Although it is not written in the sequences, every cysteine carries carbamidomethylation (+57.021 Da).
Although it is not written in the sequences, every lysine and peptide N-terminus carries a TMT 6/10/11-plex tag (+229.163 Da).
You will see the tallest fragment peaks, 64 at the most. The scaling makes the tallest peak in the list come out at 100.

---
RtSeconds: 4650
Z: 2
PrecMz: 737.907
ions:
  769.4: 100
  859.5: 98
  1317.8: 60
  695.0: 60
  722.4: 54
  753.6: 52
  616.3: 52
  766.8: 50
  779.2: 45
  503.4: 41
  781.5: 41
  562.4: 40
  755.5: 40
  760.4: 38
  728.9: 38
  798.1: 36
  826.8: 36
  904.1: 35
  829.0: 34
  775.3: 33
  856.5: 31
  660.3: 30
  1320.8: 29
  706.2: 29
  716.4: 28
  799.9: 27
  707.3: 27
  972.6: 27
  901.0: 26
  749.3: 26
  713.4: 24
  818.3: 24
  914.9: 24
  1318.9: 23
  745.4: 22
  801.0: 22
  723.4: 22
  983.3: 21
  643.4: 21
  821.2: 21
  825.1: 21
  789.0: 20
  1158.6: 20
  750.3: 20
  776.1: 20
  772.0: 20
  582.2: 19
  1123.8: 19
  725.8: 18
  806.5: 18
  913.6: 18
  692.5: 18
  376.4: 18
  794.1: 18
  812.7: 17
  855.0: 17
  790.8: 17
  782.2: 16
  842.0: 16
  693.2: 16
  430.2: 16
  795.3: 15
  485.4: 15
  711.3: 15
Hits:
1. SWIHCWK (0.99)
Chemical formula: C64[13C]8H105N15[15N]2O14S; Theoretical neutral mass: 1473.7957 Da; Explained intensity: 24%; Backbone bonds with an ion: 6 of 6; Source protein: Mitochondrial carrier homolog 1 (MTCH1, Q9NZJ7); Position in protein: 355-361; Organism: Homo sapiens; Residues whose order the peaks leave open: none
Peak labels:
376.4	y1
562.4	y2
722.4	y3
859.5	y4
430.2	y4²⁺
972.6	y5
1158.6	y6
503.4	b2
616.3	b3
913.6	b5
485.4	b2-H2O
728.9	p-H2O²⁺
723.4	y3 iso1

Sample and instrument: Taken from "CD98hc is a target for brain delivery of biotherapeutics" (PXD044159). Species: Homo sapiens. Digest: trypsin. MS2 spectra: CID, acquired on Orbitrap Fusion. Fragment m/z values are accurate only to about 0.5.